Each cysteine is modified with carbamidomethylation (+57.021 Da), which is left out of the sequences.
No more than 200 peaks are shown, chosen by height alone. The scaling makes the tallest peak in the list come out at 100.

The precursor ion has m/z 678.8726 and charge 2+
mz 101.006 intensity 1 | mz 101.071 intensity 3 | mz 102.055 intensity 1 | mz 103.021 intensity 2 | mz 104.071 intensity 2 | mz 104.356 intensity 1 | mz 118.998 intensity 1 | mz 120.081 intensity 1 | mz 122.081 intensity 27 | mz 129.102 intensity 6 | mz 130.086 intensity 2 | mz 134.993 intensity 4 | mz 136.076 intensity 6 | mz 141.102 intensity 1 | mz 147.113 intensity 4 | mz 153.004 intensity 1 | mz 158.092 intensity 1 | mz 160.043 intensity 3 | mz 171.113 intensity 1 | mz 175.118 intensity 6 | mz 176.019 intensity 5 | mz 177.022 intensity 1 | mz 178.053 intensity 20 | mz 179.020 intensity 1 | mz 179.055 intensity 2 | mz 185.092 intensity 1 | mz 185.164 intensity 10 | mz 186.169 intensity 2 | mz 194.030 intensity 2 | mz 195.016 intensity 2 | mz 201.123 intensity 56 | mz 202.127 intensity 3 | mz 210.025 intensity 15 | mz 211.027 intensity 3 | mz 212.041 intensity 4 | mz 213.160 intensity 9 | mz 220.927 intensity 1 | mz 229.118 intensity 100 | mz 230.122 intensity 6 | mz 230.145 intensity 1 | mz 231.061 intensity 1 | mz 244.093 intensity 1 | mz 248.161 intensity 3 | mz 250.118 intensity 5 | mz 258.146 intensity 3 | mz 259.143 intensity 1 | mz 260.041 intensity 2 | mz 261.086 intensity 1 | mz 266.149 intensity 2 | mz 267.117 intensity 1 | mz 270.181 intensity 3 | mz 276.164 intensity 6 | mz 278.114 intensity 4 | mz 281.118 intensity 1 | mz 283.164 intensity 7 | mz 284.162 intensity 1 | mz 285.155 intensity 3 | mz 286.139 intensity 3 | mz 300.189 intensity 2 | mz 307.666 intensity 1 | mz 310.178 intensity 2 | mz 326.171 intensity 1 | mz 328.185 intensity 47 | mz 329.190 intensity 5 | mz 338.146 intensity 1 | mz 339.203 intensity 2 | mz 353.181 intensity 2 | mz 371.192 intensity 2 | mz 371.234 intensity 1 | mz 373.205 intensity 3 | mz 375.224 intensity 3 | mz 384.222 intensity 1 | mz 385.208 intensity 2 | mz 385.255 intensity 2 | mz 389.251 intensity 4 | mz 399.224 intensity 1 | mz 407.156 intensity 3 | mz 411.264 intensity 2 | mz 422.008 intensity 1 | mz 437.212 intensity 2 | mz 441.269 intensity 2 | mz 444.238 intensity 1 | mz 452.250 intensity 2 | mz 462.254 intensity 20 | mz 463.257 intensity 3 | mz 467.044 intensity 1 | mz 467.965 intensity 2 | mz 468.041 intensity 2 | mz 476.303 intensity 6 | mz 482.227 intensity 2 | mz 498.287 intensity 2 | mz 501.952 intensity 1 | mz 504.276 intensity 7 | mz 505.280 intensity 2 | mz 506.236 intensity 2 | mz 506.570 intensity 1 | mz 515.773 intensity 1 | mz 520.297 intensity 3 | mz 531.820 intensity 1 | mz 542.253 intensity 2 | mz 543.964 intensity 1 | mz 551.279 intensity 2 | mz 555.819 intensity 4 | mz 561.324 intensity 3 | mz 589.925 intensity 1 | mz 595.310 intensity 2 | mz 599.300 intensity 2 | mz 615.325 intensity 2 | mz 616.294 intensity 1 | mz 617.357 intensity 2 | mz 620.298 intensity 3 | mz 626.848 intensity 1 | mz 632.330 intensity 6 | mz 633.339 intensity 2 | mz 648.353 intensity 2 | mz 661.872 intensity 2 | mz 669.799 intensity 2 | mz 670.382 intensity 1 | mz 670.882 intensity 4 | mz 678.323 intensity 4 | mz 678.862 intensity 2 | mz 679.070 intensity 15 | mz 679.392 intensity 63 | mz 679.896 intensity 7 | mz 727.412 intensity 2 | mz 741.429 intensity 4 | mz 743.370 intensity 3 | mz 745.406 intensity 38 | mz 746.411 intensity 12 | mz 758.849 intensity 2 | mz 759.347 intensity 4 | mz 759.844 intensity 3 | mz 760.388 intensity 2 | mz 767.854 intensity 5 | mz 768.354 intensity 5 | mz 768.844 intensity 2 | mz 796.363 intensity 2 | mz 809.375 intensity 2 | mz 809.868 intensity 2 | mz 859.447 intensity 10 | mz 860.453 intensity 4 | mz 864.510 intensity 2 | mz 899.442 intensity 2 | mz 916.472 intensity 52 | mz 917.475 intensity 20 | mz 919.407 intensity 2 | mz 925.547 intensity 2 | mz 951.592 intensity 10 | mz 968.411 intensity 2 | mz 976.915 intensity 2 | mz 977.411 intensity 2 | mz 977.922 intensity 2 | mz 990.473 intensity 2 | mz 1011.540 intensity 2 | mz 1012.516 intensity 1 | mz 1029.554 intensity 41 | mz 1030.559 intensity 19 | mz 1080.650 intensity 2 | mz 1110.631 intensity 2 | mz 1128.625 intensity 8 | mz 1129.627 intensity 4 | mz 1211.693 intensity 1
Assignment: DLVLGNPSVSVEK (99%)
PTMs: none; Formula: C59H101N15O21; Monoisotopic mass: 1355.7296 Da; Precursor error: +0.7 ppm; Explained intensity: 56%; Stretches of unproven order: D1-L2, V11-E12
Assignments: 229.118 -> b2 | 201.123 -> a2 | 916.472 -> y9 | 328.185 -> b3 | 1029.554 -> y10 | 745.406 -> y7 | 462.254 -> y4 | 917.475 -> y9 iso1 | 1030.559 -> y10 iso1 | 746.411 -> y7 iso1 | 185.164 -> int(LV-CO) | 859.447 -> y8 | 213.160 -> int(LV) | 1128.625 -> y11 | 230.122 -> b2 iso1 | 129.102 -> y1-H2O | 329.190 -> b3 iso1 | 147.113 -> y1 | 1129.627 -> y11 iso1 | 860.453 -> y8 iso1 | 375.224 -> y3 | 561.324 -> y5 | 463.257 -> y4 iso1 | 270.181 -> int(VLG) | 202.127 -> a2 iso1 | 258.146 -> y2-H2O | 285.155 -> int(LGN) | 373.205 -> y7^2 | 648.353 -> y6 | 266.149 -> int(PSV-H2O) | 300.189 -> a3 | 498.287 -> b5 | 899.442 -> y9-NH3 | 371.192 -> int(PSVS) | 130.086 -> y1-NH3 | 441.269 -> b4 | 1011.540 -> y10-H2O | 595.310 -> b6-NH3 | 186.169 -> int(LV-CO) iso1 | 599.300 -> int(PSVSVE) | 310.178 -> b3-H2O | 284.162 -> int(PSV) | 1012.516 -> y10-NH3 | 444.238 -> y4-H2O | 171.113 -> int(LG) | 185.092 -> int(PS) | 384.222 -> int(VLGN) | 102.055 -> imm. E

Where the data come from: Biological source: Arabidopsis thaliana. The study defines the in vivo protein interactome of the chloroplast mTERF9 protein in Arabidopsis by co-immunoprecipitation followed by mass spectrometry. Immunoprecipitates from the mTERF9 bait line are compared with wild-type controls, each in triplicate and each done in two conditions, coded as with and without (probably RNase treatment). Digestion: trypsin. Acquisition instrument: Q Exactive.